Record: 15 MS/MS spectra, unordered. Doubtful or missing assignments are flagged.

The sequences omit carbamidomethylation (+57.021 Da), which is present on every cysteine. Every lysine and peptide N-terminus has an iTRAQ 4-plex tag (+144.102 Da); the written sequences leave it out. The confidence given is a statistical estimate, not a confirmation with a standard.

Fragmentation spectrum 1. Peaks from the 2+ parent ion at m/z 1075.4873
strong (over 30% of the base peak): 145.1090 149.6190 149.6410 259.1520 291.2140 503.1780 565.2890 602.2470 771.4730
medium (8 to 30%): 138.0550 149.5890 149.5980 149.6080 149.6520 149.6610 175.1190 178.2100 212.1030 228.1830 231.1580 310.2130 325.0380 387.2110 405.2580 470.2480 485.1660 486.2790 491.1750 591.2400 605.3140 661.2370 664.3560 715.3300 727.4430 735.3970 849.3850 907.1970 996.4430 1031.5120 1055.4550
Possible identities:
* NPNYTDFVCCAVCNK (confidence 99%)
Formula: C85[13C]6H140N24[15N]2O28S3
Calculated monoisotopic mass: 2148.9635 Da
Organism: Mus musculus
Observed mass: 2148.960 Da
Ions assigned:
y1 291.2140
y2 405.2580
y3 565.2890
y4 664.3560
y5 735.3970
y7 1055.4550
b1 259.1520
b3 470.2480
b6 849.3850
a1 231.1580
internal VCCA 491.1750
internal PNYTD 591.2400
cleaved tag 145.1090

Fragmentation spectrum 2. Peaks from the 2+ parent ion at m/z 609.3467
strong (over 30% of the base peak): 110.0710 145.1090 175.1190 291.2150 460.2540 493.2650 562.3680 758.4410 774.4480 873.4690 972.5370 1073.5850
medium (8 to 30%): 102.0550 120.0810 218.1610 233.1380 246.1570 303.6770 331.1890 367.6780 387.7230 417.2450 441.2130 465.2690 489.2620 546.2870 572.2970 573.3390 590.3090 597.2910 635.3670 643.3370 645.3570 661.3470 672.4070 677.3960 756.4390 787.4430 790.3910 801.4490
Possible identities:
* TVDLVELER (confidence 99%)
Formula: C50[13C]3H92N13[15N]O18
Calculated monoisotopic mass: 1216.6785 Da
Organism: Mus musculus
Observed mass: 1216.679 Da
Ions assigned:
y1 175.1190
y3 417.2450
y4 546.2870
y5 645.3570
y6 758.4410
y7 873.4690
y8 972.5370
b1 246.1570
b3 460.2540
b4 573.3390
b5 672.4070
b6 801.4490
a1 218.1610
imm. E 102.0550
cleaved tag 145.1090

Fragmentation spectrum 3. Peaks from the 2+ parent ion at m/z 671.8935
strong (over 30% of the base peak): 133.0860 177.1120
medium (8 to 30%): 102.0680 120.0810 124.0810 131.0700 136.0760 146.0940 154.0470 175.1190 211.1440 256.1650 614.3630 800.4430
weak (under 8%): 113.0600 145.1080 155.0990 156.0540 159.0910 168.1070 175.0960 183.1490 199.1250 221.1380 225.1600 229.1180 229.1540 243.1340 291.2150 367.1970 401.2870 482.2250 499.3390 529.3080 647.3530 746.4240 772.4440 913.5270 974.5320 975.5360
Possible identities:
* QLLDWLLANL (confidence 90%)
Formula: C61[13C]3H103N14[15N]O16
Calculated monoisotopic mass: 1341.7778 Da
Observed mass: 1341.772 Da
Ions assigned:
b3 499.3390
b4 614.3630
b5 800.4430
b6 913.5270
y2-NH3 229.1180
a5 772.4440
imm. W 159.0910
cleaved tag 145.1080

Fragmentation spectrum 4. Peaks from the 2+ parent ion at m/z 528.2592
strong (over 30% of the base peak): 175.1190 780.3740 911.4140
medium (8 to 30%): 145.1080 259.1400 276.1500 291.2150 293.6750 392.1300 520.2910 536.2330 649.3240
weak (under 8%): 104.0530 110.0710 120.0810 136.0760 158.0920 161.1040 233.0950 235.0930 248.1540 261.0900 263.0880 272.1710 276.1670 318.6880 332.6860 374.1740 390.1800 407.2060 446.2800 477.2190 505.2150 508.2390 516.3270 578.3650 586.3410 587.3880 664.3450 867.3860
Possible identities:
* MMEIMTR (confidence 99%)
Formula: C40[13C]3H78N11[15N]O12S3
Calculated monoisotopic mass: 1054.5095 Da
Observed mass: 1054.504 Da
Ions assigned:
y1 175.1190
y2 276.1670
y3 407.2060
y4 520.2910
y6 780.3740
b1 276.1500
b3 536.2330
y1-NH3 158.0920
y2-NH3 259.1400
y3-NH3 390.1800
a1 248.1540
a3 508.2390
internal MT 233.0950
internal ME 261.0900
internal MEI 374.1740
internal MEIM 505.2150
imm. M 104.0530
cleaved tag 145.1080

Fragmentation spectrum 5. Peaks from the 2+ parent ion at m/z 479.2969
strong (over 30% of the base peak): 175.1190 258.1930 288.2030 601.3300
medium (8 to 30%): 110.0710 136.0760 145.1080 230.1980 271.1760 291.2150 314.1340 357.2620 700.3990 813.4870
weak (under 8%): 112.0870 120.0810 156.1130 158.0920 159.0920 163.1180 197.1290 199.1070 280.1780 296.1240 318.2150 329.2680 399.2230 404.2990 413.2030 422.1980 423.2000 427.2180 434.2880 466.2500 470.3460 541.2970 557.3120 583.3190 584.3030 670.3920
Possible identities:
* LVPTDLR (confidence 95%)
Formula: C40[13C]3H76N11[15N]O12
Calculated monoisotopic mass: 956.5777 Da
Organism: Mus musculus
Observed mass: 956.579 Da
Ions assigned:
y1 175.1190
y2 288.2030
y5 601.3300
y6 700.3990
b1 258.1930
b2 357.2620
b5 670.3920
y1-NH3 158.0920
y2-NH3 271.1760
y5-H2O 583.3190
y5-NH3 584.3030
a1 230.1980
a2 329.2680
internal VP 197.1290
internal PT 199.1070
internal PTD-H2O 296.1240
internal PTD 314.1340
internal VPTD 413.2030
internal PTDL 427.2180
imm. R-NH3 112.0870
cleaved tag 145.1080

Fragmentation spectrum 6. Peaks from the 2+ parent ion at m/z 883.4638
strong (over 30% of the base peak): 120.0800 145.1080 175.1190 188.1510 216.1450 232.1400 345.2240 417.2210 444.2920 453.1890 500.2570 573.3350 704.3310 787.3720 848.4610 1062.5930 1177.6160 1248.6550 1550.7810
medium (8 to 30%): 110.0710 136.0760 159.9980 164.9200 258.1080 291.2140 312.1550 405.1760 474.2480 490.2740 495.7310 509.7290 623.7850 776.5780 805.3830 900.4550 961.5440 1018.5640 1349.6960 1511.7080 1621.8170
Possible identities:
* ASNTADTLFQEVLGR (confidence 99%)
Formula: C73[13C]3H124N21[15N]O26
Calculated monoisotopic mass: 1764.9128 Da
Organism: Mus musculus
Observed mass: 1764.913 Da
Ions assigned:
y1 175.1190
y2 232.1400
y3 345.2240
y4 444.2920
y5 573.3350
y7 848.4610
y8 961.5440
y9 1062.5930
y10 1177.6160
y11 1248.6550
y12 1349.6960
y14 1550.7810
b1 216.1450
b3 417.2210
b6 704.3310
b7 805.3830
b4-H2O 500.2570
b7-H2O 787.3720
b8-H2O 900.4550
a1 188.1510
internal QE 258.1080
internal FQE 405.1760
imm. F 120.0800
cleaved tag 145.1080

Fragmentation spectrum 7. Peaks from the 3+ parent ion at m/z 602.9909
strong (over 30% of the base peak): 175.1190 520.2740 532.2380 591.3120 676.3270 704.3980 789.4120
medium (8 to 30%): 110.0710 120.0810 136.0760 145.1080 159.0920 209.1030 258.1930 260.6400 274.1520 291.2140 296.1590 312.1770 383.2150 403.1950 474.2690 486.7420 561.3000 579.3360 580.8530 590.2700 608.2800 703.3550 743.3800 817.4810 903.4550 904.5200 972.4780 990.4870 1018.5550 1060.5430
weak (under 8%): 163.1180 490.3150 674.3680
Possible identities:
* LSTDDLNSLIAHAHR (confidence 99%)
Formula: C74[13C]3H127N24[15N]O25
Calculated monoisotopic mass: 1805.9506 Da
Organism: Mus musculus
Observed mass: 1805.951 Da
Ions assigned:
y1 175.1190
y2 312.1770
y3 383.2150
y4 520.2740
y4^2 260.6400
y5 591.3120
y5^2 296.1590
y6 704.3980
y7 817.4810
y8 904.5200
y9 1018.5550
b1 258.1930
b4 561.3000
b5 676.3270
b6 789.4120
b7 903.4550
b8 990.4870
b8-H2O 972.4780
internal AH 209.1030
imm. H 110.0710
cleaved tag 145.1080

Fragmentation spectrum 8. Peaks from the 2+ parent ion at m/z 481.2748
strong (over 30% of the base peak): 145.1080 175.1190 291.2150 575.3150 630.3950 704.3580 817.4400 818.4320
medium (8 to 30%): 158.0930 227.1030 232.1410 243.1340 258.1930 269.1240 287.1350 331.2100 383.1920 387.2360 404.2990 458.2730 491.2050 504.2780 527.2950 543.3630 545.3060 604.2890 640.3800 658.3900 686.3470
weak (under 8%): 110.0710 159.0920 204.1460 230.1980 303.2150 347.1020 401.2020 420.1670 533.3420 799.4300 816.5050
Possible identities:
* LEASIER (confidence 99%)
Formula: C38[13C]3H72N11[15N]O14
Calculated monoisotopic mass: 960.5362 Da
Organism: Mus musculus
Observed mass: 960.535 Da
Ions assigned:
y1 175.1190
y4 504.2780
y5 575.3150
y6 704.3580
b1 258.1930
b2 387.2360
b3 458.2730
b4 545.3060
b5 658.3900
y1-NH3 158.0930
y2-NH3 287.1350
y6-H2O 686.3470
b4-H2O 527.2950
b5-H2O 640.3800
a1 230.1980
a5 630.3950
internal EASI 401.2020
cleaved tag 145.1080

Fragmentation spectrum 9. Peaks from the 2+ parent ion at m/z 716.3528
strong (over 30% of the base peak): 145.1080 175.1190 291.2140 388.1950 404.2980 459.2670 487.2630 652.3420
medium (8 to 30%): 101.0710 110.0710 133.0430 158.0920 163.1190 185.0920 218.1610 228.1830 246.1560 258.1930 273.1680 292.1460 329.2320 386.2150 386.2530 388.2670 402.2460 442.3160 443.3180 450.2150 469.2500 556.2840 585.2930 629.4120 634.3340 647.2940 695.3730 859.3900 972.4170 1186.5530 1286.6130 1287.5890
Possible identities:
* TTINNEYNYR (confidence 90%)
Formula: C59[13C]3H94N17[15N]O21
Calculated monoisotopic mass: 1430.6912 Da
Organism: Mus musculus
Observed mass: 1430.691 Da
Ions assigned:
y1 175.1190
y7 972.4170
y9 1186.5530
b1 246.1560
y1-NH3 158.0920
a1 218.1610
cleaved tag 145.1080

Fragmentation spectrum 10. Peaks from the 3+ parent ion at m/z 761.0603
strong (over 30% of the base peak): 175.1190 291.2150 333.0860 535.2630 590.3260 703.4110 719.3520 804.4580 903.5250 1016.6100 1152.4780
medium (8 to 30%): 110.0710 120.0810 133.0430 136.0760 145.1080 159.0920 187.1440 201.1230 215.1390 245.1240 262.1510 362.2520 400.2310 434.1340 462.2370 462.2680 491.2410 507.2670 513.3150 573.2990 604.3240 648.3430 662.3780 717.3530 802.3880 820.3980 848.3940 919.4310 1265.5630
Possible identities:
* VSCLDTCGDLLVTLQSLSR (confidence 99%)
Formula: C92[13C]3H165N26[15N]O33S2
Calculated monoisotopic mass: 2280.1576 Da
Organism: Mus musculus
Observed mass: 2280.159 Da
Ions assigned:
y1 175.1190
y2 262.1510
y4 462.2680
y5 590.3260
y6 703.4110
y7 804.4580
y8 903.5250
y9 1016.6100
b3 491.2410
b4 604.3240
b5 719.3520
b6 820.3980
b9 1152.4780
b10 1265.5630
y2-NH3 245.1240
y5-NH3 573.2990
b6-H2O 802.3880
internal TL-CO 187.1440
internal VT 201.1230
internal TL 215.1390
internal CGD 333.0860
internal DTCG 434.1340
imm. C(cam) 133.0430
cleaved tag 145.1080

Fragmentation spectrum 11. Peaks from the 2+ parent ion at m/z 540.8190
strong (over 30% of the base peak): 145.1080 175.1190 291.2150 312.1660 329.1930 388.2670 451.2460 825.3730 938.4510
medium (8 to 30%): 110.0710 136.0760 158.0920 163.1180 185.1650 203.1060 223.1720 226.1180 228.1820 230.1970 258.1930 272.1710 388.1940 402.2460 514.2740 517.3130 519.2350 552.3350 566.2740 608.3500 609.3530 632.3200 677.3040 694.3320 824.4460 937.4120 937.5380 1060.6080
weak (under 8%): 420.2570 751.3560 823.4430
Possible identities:
* ISQGPYK (confidence 65%)
* anything else (confidence 35%)
Observed mass: 1079.623 Da
Ions assigned:
y1 291.2150
y4 608.3500
y6 823.4430
b1 258.1930
b5-H2O 609.3530
a1 230.1970
imm. Y 136.0760
cleaved tag 145.1080

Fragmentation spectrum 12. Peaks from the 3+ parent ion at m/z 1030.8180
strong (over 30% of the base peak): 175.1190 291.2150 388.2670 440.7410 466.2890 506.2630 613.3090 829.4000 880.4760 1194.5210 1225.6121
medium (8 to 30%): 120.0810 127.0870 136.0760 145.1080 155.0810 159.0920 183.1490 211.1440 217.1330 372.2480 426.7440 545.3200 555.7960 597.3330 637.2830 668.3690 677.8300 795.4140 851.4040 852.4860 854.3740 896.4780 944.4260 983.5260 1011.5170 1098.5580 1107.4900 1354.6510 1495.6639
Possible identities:
* ARPPGQEMVDELQGPFSYDFSYWAR (confidence 99%)
Formula: C138[13C]3H200N35[15N]O41S
Calculated monoisotopic mass: 3089.4463 Da
Organism: Mus musculus
Observed mass: 3089.432 Da
Ions assigned:
y1 175.1190
y6 829.4000
y7 944.4260
y8 1107.4900
y9 1194.5210
y12 1495.6639
b2 372.2480
b7 880.4760
b7^2 440.7410
b8 1011.5170
b8^2 506.2630
b9^2 555.7960
b10 1225.6121
b10^2 613.3090
b11 1354.6510
b11^2 677.8300
a7 852.4860
a8 983.5260
internal PG-CO 127.0870
internal PG 155.0810
imm. F 120.0810
imm. Y 136.0760
imm. W 159.0920
cleaved tag 145.1080

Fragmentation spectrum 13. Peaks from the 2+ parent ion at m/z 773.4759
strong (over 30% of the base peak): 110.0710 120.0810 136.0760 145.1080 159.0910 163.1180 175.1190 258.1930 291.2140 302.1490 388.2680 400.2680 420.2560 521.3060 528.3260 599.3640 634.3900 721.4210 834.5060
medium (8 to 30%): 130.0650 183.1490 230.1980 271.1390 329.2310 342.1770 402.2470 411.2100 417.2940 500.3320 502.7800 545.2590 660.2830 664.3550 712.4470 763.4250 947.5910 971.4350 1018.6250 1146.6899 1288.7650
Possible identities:
* IAAQAILSLTEK (confidence 99%)
Formula: C64[13C]6H124N16[15N]2O20
Calculated monoisotopic mass: 1544.9381 Da
Organism: Mus musculus
Observed mass: 1544.937 Da
Ions assigned:
y1 291.2140
y2 420.2560
y3 521.3060
y4 634.3900
y5 721.4210
y6 834.5060
y7 947.5910
y8 1018.6250
y9 1146.6899
y11 1288.7650
b1 258.1930
b2 329.2310
b3 400.2680
b4 528.3260
b5 599.3640
b6 712.4470
y2-H2O 402.2470
a1 230.1980
a4 500.3320
internal AAQ 271.1390
internal AAQA 342.1770
cleaved tag 145.1080

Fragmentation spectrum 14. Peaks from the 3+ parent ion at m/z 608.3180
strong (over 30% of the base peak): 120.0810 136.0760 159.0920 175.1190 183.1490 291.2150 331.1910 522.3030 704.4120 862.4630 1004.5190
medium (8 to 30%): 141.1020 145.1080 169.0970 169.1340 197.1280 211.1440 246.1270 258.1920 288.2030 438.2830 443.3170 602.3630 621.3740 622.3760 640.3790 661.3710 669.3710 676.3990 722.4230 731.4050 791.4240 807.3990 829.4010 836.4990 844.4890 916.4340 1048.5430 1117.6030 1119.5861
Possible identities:
* KEDVFSCFSFLR (confidence 99%)
Formula: C78[13C]6H127N19[15N]2O22S
Calculated monoisotopic mass: 1821.9327 Da
Organism: Mus musculus
Observed mass: 1821.932 Da
Ions assigned:
y1 175.1190
y2 288.2030
y4 522.3030
y5 669.3710
y6 829.4010
y7 916.4340
b3 661.3710
b3^2 331.1910
imm. F 120.0810
cleaved tag 145.1080

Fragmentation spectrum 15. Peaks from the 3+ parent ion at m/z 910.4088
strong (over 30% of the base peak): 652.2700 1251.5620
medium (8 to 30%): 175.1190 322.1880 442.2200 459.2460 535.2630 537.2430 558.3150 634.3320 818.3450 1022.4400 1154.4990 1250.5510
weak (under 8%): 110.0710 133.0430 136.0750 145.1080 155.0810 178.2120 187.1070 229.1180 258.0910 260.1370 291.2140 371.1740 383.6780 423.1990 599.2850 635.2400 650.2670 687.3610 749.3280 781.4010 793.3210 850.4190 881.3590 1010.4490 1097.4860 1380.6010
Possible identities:
* DYNDPCLLDVEPGSCYEVHFR (confidence 99%)
Formula: C116[13C]3H173N30[15N]O39S2
Calculated monoisotopic mass: 2728.2019 Da
Organism: Mus musculus
Observed mass: 2728.205 Da
Ions assigned:
y1 175.1190
y2 322.1880
y3 459.2460
y4 558.3150
y5 687.3610
y6 850.4190
y7 1010.4490
y8 1097.4860
y9 1154.4990
y10 1251.5620
y11 1380.6010
b1 260.1370
b2 423.1990
b3 537.2430
b4 652.2700
b5 749.3280
b7 1022.4400
b9 1250.5510
y3-NH3 442.2200
b4-NH3 635.2400
internal PG 155.0810
internal LD 229.1180
internal PC 258.0910
internal PCL 371.1740
internal PCLLD 599.2850
imm. H 110.0710
imm. C(cam) 133.0430
imm. Y 136.0750
cleaved tag 145.1080

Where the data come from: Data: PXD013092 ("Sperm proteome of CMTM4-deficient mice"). The sample comes from Mus musculus. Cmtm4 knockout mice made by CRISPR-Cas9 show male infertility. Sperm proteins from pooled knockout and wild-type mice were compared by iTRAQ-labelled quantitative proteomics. Sample details: material: sperm; itraq mix: Cmtm4 knockout and wild type. Protease for the digest: trypsin. Spectrometer: Q Exactive.